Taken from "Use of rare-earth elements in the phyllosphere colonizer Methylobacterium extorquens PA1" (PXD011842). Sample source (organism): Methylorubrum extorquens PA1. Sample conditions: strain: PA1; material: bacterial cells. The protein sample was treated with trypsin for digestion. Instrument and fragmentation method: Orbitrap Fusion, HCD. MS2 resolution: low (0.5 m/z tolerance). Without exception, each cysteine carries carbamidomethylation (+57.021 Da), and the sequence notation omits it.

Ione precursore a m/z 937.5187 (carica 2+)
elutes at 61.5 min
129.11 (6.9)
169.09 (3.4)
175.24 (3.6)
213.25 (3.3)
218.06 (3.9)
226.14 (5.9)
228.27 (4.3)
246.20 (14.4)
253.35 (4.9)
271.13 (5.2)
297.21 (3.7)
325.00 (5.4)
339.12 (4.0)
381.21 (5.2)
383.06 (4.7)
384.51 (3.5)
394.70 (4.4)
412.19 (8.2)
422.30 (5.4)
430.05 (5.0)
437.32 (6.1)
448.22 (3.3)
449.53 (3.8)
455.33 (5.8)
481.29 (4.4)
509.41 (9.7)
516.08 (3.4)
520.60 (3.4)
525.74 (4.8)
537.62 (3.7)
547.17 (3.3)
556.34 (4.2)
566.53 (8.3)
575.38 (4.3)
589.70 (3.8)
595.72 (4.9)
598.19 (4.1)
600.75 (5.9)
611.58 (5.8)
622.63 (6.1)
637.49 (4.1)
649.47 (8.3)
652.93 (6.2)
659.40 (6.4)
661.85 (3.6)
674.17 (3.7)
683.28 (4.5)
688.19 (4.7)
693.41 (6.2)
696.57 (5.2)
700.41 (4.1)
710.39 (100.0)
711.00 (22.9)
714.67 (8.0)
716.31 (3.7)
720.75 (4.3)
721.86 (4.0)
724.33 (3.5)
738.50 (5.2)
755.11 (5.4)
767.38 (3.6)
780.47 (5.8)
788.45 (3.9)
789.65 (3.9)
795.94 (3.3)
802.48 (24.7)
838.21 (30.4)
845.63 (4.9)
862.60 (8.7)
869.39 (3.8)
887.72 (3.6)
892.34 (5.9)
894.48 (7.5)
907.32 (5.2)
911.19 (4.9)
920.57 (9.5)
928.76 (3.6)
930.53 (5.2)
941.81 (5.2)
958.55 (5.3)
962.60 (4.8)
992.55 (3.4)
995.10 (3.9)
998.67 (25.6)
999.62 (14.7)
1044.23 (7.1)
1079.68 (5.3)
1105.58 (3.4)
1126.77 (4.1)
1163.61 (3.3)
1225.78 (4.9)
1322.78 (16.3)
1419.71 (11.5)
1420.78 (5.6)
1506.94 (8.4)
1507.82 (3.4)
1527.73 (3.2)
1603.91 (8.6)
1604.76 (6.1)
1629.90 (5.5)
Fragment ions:
710.39,y12^2
838.21,y15^2
998.67,y8
802.48,y14^2
1322.78,y11
999.62,y8 13C
246.20,y2
1419.71,y12
1603.91,y14
1506.94,y13
649.47,b7
1604.76,y14 13C
437.32,b5-18
455.33,b5
1420.78,y12 13C
253.35,b3-18
1225.78,y10
228.27,y2-18
1126.77,y9
788.45,y6
175.24,y1
1507.82,y13 13C
Best candidate: AKAPSPPVQPIQIWDAR - 0.99
Mods: none; Calculated monoisotopic mass: 1873.0210 Da; Precursor mass error: +1.0 ppm; Bonds covered: 11 of 16; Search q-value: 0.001; Protein match: Collagen-like protein (TK0001_5335, A0A2N9AX65); Position in protein: 52-68; Species: Methylorubrum extorquens